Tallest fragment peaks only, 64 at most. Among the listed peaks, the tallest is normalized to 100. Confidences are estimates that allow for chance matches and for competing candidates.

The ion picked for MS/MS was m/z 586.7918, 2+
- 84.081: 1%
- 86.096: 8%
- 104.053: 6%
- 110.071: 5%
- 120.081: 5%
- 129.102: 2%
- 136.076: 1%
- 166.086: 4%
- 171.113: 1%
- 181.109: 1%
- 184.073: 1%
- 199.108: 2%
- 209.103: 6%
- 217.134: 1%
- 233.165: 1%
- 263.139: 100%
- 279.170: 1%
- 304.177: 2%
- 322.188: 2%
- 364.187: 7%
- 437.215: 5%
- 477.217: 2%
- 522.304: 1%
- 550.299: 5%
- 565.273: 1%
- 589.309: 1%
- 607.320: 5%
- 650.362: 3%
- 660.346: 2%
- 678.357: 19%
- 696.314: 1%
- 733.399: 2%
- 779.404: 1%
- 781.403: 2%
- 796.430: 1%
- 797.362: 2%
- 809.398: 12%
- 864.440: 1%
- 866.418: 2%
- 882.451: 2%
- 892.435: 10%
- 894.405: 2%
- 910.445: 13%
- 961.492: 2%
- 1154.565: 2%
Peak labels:
mz,ion
166.09,y1 +F
263.14,y2 +P
364.19,y3 +T
209.10,b2 +HA
322.19,b3 +L
437.22,b4 +D
550.30,b5 +L
607.32,b6 +G
678.36,b7 +A
809.40,b8 +M
910.45,b9 +T
477.22,y4-H2O
304.18,b3-H2O
589.31,b6-H2O
660.35,b7-H2O
892.44,b9-H2O
181.11,a2
522.30,a5
650.36,a7
781.40,a8
882.45,a9
171.11,internal-LG
199.11,internal-TP
86.10,imm L/I
104.05,imm M
110.07,imm H
120.08,imm F
Candidate: HALDLGAMTPF
Confidence in the match: 99%
Theoretical neutral mass: 1171.5696 Da
Precursor error: -0.5 ppm
Intensity explained: 89%
Cleavages seen: 9 of 10
Taxon: Homo sapiens

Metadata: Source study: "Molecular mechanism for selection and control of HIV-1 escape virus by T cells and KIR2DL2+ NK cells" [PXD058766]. Species listed for the study: Homo sapiens and Human immunodeficiency virus 1. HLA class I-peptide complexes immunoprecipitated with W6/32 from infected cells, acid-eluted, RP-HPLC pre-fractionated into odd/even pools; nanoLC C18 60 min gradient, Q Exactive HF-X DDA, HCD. The sample: strain: CD4.221-C*12:02; material: B lymphoblastoid cells; treatment: HIV-1 NL4-3 PolV472A infection; genotype: virus Pol V472A mutant; time: 3 days post infection; extract: HLA class I peptides (W6/32 immunoprecipitation); fraction: even fraction pool. Peptides analyzed as is, no protease digest.